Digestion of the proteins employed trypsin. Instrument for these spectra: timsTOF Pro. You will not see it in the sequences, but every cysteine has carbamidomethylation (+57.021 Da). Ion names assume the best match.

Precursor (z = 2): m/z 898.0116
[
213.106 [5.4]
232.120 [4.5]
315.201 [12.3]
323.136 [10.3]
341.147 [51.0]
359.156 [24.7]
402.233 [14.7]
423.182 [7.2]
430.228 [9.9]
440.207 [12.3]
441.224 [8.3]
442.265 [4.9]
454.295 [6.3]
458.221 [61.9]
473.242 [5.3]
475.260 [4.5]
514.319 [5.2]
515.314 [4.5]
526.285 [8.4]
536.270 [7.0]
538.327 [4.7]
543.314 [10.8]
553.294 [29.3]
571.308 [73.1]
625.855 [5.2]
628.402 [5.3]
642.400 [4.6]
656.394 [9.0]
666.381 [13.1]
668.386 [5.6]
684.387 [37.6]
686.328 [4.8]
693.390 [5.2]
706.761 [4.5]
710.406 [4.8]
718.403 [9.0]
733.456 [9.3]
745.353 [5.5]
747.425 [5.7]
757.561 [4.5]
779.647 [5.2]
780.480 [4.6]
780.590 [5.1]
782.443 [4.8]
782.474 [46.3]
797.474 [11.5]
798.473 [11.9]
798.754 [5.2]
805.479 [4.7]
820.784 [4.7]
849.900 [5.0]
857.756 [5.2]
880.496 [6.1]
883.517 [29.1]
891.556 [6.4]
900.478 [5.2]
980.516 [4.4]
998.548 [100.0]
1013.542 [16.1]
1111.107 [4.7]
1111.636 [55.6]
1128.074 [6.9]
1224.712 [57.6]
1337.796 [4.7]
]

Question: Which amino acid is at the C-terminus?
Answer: The residue is lysine (K).

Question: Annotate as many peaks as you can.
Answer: y3 = 315.201; b3-H2O = 341.147; b3 = 359.156; y4 = 402.233; a4 = 430.228; b4-H2O = 440.207; y9++ = 442.265; b4 = 458.221; y5 = 515.314; a5 = 543.314; b5-H2O = 553.294; b5 = 571.308; y6 = 628.402; a6 = 656.394; b6-H2O = 666.381; y7-NH3 = 668.386; b6 = 684.387; y8 = 782.474; b7 = 797.474; y9 = 883.517; y10 = 998.548; b9 = 1013.542; y11 = 1111.636; y12 = 1224.712; y13 = 1337.796

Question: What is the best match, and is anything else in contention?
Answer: {"ETQVILLDTPGLISPAK": "99%"}

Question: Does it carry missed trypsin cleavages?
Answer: No site was missed.

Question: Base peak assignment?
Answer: Ion: y10. m/z: 998.548. Corresponds to the last 10 residues (DTPGLISPAK), charge 1+.